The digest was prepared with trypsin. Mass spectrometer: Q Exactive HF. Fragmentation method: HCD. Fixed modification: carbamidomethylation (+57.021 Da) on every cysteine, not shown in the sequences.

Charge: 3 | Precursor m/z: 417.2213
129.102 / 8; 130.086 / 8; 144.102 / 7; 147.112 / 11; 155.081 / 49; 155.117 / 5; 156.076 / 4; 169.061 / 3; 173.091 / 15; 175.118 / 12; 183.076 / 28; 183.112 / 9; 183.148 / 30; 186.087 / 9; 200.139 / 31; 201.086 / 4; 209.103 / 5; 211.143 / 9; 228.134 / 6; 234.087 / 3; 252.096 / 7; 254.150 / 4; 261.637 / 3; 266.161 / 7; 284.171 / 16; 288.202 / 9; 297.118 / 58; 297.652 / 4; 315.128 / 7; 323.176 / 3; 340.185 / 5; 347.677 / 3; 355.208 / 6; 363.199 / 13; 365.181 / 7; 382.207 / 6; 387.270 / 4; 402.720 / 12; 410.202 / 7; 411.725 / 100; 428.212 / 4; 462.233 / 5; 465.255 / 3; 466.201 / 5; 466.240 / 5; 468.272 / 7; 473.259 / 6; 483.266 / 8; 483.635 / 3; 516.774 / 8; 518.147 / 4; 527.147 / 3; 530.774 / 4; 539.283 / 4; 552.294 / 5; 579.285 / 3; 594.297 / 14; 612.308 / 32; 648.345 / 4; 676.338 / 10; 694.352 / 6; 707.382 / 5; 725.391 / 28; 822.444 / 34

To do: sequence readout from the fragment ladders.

A precursor at m/z 417.2213 with charge 3+ means a neutral mass of 1248.642 Da.

With water plus a proton (19.018) as the starting point, the y ladder from the C-terminus reads:
y1 147.112: +128.094 = K
y2 284.171: +137.059 = H
y3 355.208: +71.037 = A
y4 483.266: +128.058 = Q
y5 612.308: +129.042 = E
y6 725.391: +113.083 = L/I
y7 822.444: +97.053 = P
From the last y ion to the intact peptide (MH+): 427.21 = an unassigned stretch

The b-ion series, read from the N-terminus, with a start of 1.007 (one proton):
b2 201.086: +200.079 = tentatively A + E, order unknown
b3 315.128: +114.042 = N
b4 428.212: +113.084 = L/I

Partial sequence: [200.079]NLPLEQAHK. L stands for leucine or isoleucine, which have the same mass.

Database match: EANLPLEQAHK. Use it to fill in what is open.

200.079 = EA (calculated 200.080)
Peptide mass: 1248.646 Da (calculated).

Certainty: confident, 99%
Fragment ions: y1 at 147.11; y2 at 284.17; y3 at 355.21; y4 at 483.27; y5 at 612.31; y6 at 725.39; y6++ at 363.20; y7 at 822.44; y7++ at 411.73; y8++ at 468.27; b2 at 201.09; b3 at 315.13; b4 at 428.21; y1-H2O at 129.10; y1-NH3 at 130.09; y2-H2O at 266.16; y4-H2O at 465.26; y4-NH3 at 466.24; y5-H2O at 594.30; y5-H2O++ at 297.65; y6-H2O at 707.38; y7-H2O++ at 402.72; y9-NH3++ at 516.77; y10-NH3++ at 552.29; b2-H2O at 183.08; b3-H2O at 297.12; b4-H2O at 410.20; a2 at 173.09; LP-CO internal at 183.15; AN internal at 186.09; NL-CO internal at 200.14; AH internal at 209.10; LP internal at 211.14; NL internal at 228.13; PLE internal at 340.19; EQAH internal at 466.20; PLEQA internal at 539.28; PLEQAH internal at 676.34